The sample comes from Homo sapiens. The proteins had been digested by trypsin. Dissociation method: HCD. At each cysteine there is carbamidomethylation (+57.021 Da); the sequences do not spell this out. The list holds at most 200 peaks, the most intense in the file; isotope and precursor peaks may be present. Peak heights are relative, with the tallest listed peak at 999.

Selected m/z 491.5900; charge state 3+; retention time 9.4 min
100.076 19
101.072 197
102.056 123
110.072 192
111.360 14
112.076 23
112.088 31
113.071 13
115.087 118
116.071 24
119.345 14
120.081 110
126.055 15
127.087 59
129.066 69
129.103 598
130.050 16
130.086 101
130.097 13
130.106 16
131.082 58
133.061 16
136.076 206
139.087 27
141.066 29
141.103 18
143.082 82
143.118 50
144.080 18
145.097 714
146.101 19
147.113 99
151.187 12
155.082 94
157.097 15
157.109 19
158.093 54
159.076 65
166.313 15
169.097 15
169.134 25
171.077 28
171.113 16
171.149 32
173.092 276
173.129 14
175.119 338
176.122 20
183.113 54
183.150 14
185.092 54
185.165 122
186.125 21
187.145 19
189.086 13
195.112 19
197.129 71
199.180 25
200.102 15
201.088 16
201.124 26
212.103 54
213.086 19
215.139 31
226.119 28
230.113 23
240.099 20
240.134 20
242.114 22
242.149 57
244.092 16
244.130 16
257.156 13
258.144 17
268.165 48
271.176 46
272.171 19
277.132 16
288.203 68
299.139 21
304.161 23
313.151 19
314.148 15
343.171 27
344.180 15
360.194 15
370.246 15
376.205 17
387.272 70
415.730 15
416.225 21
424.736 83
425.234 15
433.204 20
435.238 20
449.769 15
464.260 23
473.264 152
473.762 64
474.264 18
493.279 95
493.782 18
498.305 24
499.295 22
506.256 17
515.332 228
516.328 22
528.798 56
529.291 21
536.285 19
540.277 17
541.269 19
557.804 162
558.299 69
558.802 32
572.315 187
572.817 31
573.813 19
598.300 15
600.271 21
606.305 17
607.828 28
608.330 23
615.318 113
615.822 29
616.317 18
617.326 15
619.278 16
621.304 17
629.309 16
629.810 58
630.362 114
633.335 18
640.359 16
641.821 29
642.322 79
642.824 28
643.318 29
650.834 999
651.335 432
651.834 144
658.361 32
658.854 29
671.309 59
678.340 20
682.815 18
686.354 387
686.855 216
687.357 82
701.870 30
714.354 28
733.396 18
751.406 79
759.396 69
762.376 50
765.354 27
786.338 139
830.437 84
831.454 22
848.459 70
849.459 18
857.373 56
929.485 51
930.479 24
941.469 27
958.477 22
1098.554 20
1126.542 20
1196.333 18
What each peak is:
y11²⁺: 650.834
a2: 145.097
y11²⁺ 13C: 651.335
y12²⁺: 686.354
y1: 175.119
b2: 173.092
y4: 515.332
y12²⁺ 13C: 686.855
Imm-Q: 101.072
y9²⁺: 557.804
y11²⁺ 13C2: 651.834
Imm-E: 102.056
AA-CO internal: 115.087
y5: 630.362
y10²⁺: 615.318
b2-H2O: 155.082
y7: 830.437
y12²⁺ 13C2: 687.357
AA internal: 143.082
y11-NH3²⁺: 642.322
y3: 387.272
y6: 759.396
y2: 288.203
y1-NH3: 158.093
y2-NH3: 271.176
Imm-R-NH3: 112.088
y10²⁺ 13C: 615.822
b7: 714.354
y11-NH3²⁺ 13C: 642.824
b3-H2O: 226.119
y8-NH3: 941.469
ADR internal: 343.171
y4-NH3: 498.305
y1 13C: 176.122
a2 13C: 146.101
y1-H2O: 157.109
y10-H2O²⁺: 606.305
DQ internal: 244.092
AE internal: 201.088
b3: 244.130
y3-NH3: 370.246
QA internal: 200.102
Candidate: TAADRQAEDQVLR (90%)
Theoretical neutral mass: 1471.7379 Da
Matched intensity: 52%
Bond coverage: 11 of 12
Protein: [F-actin]-monooxygenase MICAL1 (MICAL1, Q8TDZ2)
Location: 1023-1035
Measured neutral mass: 1471.748 Da
Order not fixed by the main ion series: R5-Q6